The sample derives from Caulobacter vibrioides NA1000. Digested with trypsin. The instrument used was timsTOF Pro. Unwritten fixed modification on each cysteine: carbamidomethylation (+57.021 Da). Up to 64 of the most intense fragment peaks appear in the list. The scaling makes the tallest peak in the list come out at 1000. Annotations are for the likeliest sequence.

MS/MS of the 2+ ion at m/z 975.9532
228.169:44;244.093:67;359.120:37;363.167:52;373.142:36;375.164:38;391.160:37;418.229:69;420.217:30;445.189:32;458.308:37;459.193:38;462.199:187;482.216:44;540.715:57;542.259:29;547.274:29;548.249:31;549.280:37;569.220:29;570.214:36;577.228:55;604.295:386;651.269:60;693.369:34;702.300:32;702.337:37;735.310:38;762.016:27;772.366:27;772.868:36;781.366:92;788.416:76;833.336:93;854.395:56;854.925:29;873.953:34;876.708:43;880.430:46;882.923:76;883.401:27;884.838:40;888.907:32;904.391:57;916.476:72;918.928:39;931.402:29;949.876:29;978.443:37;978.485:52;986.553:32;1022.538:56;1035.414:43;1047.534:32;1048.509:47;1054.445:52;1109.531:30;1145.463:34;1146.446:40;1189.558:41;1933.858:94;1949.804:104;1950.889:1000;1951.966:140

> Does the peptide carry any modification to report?
The answer is yes: deamidation on N6.

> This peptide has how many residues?
Length: 20 residues.

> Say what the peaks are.
mz,ion
418.229,y4
547.274,y5
604.295,y6
788.416,y8
916.476,y9
1047.534,y10
854.395,y17 2+
882.923,y18 2+
244.093,b3
391.160,b4
462.199,b5
577.228,b6
833.336,b9
904.391,b10
1035.414,b11
228.169,y2-H2O
772.366,y16-NH3 2+
1145.463,b12-H2O
1146.446,b12-NH3
363.167,a4
1950.889,prec
359.120,int. GEGD
772.868,y16-NH3 2+ iso1

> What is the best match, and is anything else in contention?
1. DAGFAN(+0.98)GQAAMQAIGEGDVK 0.98

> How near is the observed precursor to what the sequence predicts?
The calculated value is m/z 975.9467, and the resulting error is +6.6 ppm.

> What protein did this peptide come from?
Glucokinase (CCNA_02549, A0A0H3CAT2), residues 194 to 213.

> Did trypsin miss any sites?
None.